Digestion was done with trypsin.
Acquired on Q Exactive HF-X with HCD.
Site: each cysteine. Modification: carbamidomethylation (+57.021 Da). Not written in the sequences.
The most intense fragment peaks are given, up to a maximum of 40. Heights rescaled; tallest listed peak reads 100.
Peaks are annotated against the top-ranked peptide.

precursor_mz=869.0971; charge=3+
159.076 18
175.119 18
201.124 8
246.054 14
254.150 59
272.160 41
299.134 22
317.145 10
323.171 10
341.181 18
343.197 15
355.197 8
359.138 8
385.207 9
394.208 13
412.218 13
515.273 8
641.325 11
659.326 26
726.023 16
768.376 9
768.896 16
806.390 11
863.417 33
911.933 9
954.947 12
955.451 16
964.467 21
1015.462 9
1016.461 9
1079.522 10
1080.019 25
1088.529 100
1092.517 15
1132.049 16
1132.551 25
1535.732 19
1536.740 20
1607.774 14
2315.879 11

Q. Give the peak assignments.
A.
- y21²⁺, 1088.529
- b3-H2O, 254.150
- b3, 272.160
- y8, 863.417
- y6, 659.326
- y21-NH3²⁺, 1080.019
- y22²⁺ iso1, 1132.551
- int(GSGP), 299.134
- y9, 964.467
- y14 iso1, 1536.740
- y14, 1535.732
- y1, 175.119
- b2, 159.076
- y18²⁺ iso1, 955.451
- y22²⁺, 1132.049
- b4, 343.197
- y10, 1092.517
- b5-H2O, 412.218
- y18²⁺, 954.947
- y7, 806.390
- y21-H2O²⁺, 1079.522
- y14²⁺, 768.376
- int(SI), 201.124
- int(SPGL), 355.197
- y4, 515.273

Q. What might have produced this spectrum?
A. ASIASPGLSTNAGGSK[+114.0429]QTGFGSGPWR
Confidence: confident, 99%

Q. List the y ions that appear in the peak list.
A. y1, y4, y6, y7, y8, y9, y10, y14, y18, y21 and y22.

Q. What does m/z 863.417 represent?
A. The ion y8 gives the peak at m/z 863.417; it corresponds to the last 8 residues (GFGSGPWR), charge 1+.

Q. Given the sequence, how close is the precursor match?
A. By calculation the m/z is 869.0966, which means an error of +0.5 ppm.

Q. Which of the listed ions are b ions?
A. b2, b3 and b4.